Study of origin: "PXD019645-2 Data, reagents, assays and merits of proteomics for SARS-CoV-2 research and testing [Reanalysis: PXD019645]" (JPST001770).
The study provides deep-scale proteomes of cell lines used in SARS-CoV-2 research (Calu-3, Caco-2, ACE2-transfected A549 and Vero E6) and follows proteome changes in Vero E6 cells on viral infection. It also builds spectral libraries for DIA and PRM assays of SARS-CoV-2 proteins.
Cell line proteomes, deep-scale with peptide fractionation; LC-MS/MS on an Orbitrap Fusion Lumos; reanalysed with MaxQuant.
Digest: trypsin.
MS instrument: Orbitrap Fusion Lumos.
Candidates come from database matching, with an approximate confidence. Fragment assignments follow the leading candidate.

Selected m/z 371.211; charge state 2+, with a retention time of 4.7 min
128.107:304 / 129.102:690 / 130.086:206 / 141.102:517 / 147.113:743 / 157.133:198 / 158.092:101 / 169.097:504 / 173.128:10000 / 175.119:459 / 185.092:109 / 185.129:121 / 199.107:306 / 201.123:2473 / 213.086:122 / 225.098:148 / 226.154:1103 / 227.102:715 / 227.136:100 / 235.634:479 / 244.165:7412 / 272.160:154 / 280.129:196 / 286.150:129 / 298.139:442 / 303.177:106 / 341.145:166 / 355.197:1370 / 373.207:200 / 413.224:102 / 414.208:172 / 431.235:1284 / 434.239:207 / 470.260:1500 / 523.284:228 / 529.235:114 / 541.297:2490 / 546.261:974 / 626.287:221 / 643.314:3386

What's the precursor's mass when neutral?
Take the m/z, subtract 1.00728, multiply what remains by 2, and you get 740.407 Da.

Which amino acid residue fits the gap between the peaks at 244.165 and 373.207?
It works out to 129.042, which fits glutamate (E) (residue mass 129.043).

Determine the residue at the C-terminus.
That is lysine (K).

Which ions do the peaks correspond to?
129.10: y1-H2O
130.09: y1-NH3
141.10: int(AP-CO)
147.11: y1
157.13: int(LA-CO)
169.10: int(AP)
173.13: a2
185.13: int(LA)
199.11: int(PE-CO)
201.12: b2
226.15: y2-H2O
227.10: int(PE)
227.14: y2-NH3
235.63: y4 2+
244.17: y2
272.16: b3
280.13: int(APE-H2O)
298.14: int(APE)
355.20: y3-H2O
373.21: y3
470.26: y4
523.28: y5-H2O
541.30: y5

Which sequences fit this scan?
SLAPEPK (confidence 99%)